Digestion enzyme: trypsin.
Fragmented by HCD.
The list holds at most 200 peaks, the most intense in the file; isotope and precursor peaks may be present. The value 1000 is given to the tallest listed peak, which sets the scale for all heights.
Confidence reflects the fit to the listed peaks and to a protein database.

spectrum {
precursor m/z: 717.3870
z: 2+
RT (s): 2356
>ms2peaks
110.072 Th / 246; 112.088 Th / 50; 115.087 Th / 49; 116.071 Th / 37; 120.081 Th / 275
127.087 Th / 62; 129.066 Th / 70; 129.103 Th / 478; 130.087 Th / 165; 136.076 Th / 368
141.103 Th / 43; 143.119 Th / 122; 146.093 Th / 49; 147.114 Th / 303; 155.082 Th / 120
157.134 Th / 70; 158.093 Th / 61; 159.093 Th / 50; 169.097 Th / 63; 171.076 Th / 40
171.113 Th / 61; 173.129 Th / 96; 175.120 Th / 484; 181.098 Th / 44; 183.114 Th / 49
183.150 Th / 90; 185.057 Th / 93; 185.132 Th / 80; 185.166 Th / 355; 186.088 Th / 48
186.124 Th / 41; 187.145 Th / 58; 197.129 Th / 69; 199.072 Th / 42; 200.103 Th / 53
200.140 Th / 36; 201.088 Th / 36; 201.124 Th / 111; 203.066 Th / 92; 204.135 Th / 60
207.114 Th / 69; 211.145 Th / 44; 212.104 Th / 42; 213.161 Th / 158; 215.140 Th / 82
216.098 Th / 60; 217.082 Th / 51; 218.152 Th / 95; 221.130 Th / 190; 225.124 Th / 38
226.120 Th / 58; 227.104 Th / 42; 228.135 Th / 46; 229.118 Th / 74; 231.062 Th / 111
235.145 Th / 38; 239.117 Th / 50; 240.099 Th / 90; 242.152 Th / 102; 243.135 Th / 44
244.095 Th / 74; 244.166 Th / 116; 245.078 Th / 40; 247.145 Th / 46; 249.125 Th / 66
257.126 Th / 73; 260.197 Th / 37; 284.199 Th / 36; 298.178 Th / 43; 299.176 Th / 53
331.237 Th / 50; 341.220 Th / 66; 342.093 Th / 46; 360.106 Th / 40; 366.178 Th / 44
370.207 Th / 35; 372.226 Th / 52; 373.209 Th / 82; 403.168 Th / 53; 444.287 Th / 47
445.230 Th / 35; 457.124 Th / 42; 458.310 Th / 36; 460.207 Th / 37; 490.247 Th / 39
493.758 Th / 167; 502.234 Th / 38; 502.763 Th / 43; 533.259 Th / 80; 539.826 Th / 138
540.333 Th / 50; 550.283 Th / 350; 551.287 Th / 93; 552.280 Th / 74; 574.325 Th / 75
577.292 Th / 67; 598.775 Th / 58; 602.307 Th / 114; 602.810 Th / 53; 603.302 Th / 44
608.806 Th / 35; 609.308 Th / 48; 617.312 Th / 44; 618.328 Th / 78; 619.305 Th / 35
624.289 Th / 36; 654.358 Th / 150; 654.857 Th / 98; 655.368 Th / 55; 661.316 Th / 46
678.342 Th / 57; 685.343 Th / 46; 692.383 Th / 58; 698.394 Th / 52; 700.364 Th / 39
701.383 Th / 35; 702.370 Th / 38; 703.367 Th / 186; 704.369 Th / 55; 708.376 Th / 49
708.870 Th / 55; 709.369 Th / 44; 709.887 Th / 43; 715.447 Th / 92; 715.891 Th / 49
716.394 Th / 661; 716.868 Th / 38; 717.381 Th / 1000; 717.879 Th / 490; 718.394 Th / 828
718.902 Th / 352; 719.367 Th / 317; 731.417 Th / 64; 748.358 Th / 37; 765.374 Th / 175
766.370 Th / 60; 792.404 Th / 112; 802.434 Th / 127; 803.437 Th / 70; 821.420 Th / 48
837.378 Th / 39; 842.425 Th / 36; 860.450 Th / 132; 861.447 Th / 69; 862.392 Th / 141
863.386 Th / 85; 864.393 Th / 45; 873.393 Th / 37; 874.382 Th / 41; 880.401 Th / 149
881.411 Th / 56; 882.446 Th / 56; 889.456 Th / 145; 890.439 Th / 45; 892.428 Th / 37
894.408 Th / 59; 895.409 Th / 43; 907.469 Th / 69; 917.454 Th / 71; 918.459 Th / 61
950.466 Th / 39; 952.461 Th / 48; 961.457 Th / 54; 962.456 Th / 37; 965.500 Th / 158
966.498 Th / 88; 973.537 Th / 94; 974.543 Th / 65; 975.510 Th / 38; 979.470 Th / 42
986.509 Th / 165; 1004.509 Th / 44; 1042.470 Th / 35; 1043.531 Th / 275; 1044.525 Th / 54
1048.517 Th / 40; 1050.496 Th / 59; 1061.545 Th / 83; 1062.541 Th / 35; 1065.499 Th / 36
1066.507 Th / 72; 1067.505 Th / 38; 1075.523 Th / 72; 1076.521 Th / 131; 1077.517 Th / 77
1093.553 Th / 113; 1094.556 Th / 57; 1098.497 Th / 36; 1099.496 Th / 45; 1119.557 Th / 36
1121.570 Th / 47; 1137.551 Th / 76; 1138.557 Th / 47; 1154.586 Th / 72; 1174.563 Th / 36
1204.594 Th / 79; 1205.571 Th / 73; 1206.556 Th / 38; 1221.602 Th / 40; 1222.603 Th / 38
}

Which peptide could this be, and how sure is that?
VLQQYVENELAK (confidence 99%)

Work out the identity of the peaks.
mz,ion
129.10,y1-18
130.09,y1-17
136.08,Imm-Y
147.11,y1
185.17,a2
200.14,y2-18
201.12,y2-17
213.16,b2
218.15,y2
331.24,y3
341.22,b3
574.33,y5
602.31,y10-18(2+)
602.81,y10-18(2+) isotope
703.37,y6
704.37,y6 isotope
708.38,precursor-18(2+)
708.87,precursor-17(2+)
709.37,precursor-17(2+) isotope
731.42,b6
802.43,y7
803.44,y7 isotope
860.45,b7
861.45,b7 isotope
965.50,y8
966.50,y8 isotope
1076.52,y9-17
1077.52,y9-17 isotope
1093.55,y9
1094.56,y9 isotope
1204.59,y10-17
1221.60,y10
1222.60,y10 isotope

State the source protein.
Clp R domain-containing protein (LOC123093995, A0A3B6IZS6), residues 909 to 920 (shared; other genes: 2).

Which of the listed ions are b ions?
b2, b3, b6 and b7.

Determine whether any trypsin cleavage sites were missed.
The peptide contains none.

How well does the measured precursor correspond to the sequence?
Expected m/z 717.3854; deviation +2.3 ppm.